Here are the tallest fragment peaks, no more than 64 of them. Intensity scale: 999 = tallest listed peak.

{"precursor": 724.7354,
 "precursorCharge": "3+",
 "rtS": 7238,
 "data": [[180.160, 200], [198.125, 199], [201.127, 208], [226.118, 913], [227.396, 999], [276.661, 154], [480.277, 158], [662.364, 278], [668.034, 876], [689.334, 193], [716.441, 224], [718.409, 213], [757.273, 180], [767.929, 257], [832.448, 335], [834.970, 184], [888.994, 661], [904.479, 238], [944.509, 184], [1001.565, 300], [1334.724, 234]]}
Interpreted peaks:
y7+	716.44
y9++	480.28
y12+	1334.72
y14++	767.93
y15++	832.45
y16++	888.99
y18++	1001.57
y18+++	668.03
y17-NH3++	944.51
Rank 1: GIPQIEVTFDIDKNGIVSVK
Match confidence: 90%
Modifications: none
Chemical formula: C98H162N24O31
Matched intensity: 45%
Cleavages seen: 7 of 19
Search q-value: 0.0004
Source protein: Chaperone protein DnaK (dnaK, Q04LY0)
Position in protein: 438-457

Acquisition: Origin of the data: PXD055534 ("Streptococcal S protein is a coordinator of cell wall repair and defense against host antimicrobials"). Taxon: Streptococcus pneumoniae D39. The sample: strain: D39; material: cell lysate; medium: C+Y medium; time: exponential phase (OD600 0.2); extract: GFP-Trap pull-down. Enzyme: trypsin. The peptides were measured on Orbitrap Exploris 480.